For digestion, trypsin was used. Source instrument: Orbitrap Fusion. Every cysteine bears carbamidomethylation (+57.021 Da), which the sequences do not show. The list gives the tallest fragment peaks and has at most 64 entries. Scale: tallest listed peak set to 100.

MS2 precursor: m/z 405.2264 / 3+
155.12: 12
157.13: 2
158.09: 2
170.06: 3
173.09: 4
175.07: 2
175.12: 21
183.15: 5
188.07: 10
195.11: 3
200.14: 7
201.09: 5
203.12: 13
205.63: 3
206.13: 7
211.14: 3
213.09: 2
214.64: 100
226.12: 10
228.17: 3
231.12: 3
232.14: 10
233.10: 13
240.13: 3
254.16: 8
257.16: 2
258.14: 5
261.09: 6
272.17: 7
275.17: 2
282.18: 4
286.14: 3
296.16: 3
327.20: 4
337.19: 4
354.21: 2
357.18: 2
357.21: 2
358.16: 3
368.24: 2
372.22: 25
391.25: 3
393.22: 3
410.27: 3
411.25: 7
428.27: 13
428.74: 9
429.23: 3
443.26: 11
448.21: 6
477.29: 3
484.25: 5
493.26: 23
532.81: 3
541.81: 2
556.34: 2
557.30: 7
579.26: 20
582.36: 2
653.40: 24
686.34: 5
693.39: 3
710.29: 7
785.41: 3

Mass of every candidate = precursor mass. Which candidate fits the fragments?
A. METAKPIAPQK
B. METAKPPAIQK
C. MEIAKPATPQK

A
Ion matches (b and y): 10 for A, 8 for B and 5 for C.

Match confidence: 0.99
Fragment assignments:
ion	m/z
a2	233.10
y2-H2O	257.16
y2-NH3	258.14
b2	261.09
y2	275.17
int PIA	282.18
y6^2+	327.20
y3-H2O	354.21
y3	372.22
y7^2+	391.25
y4	443.26
y9^2+	477.29
y10-H2O^2+	532.81
y10^2+	541.81
y5	556.34
y6	653.40